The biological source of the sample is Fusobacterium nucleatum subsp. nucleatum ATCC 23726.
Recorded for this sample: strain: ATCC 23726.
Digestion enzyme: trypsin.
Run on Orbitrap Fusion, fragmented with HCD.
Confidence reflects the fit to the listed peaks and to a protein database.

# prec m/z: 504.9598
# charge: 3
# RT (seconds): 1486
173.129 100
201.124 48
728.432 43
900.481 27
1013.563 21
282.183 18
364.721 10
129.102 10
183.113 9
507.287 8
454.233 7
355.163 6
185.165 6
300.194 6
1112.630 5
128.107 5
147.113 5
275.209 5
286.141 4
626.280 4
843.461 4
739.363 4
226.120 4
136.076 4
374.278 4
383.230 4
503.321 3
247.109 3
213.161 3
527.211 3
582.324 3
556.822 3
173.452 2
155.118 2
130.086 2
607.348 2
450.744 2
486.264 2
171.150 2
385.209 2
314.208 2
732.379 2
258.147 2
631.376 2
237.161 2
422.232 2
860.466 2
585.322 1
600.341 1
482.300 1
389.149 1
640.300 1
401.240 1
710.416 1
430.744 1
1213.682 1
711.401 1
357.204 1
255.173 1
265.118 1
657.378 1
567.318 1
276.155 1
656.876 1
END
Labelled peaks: 147.113 = y_1 +K; 275.209 = y_2 +K; 374.278 = y_3 +V; 503.321 = y_4 +E; 631.376 = y_5 +Q; 728.432 = y_6 +P; 364.721 = y_6^2+; 843.461 = y_7 +D; 422.232 = y_7^2+; 900.481 = y_8 +G; 450.744 = y_8^2+; 1013.563 = y_9 +L; 507.287 = y_9^2+; 1112.630 = y_10 +V; 556.822 = y_10^2+; 1213.682 = y_11 +T; 607.348 = y_11^2+; 656.876 = y_12^2+ +V; 201.124 = b_2 +TV; 300.194 = b_3 +V; 401.240 = b_4 +T; 129.102 = y_1-H2O; 130.086 = y_1-NH3; 710.416 = y_6-H2O; 711.401 = y_6-NH3; 183.113 = b_2-H2O; 282.183 = b_3-H2O; 383.230 = b_4-H2O; 482.300 = b_5-H2O; 173.129 = a_2; 185.165 = int VL-CO; 213.161 = int VL; 226.120 = int PQ; 286.141 = int LGD; 314.208 = int TVL; 355.163 = int PQE; 385.209 = int VLGD; 454.233 = int PQEV; 582.324 = int PQEVK; 657.378 = y_12^2+ M+1
Best match: TVVTVLGDPQEVKK - secure
Modifications: none; Chemical formula: C67H117N17O22; Theoretical neutral mass: 1511.8559 Da; Error: +1.1 ppm; Bond coverage: 12 of 13; Protein: glutamate formimidoyltransferase (ftcD, D5RBK0); Protein positions: 47-60; Species: Fusobacterium nucleatum; Observed mass: 1511.858 Da; Stretches of unproven order: T1-V2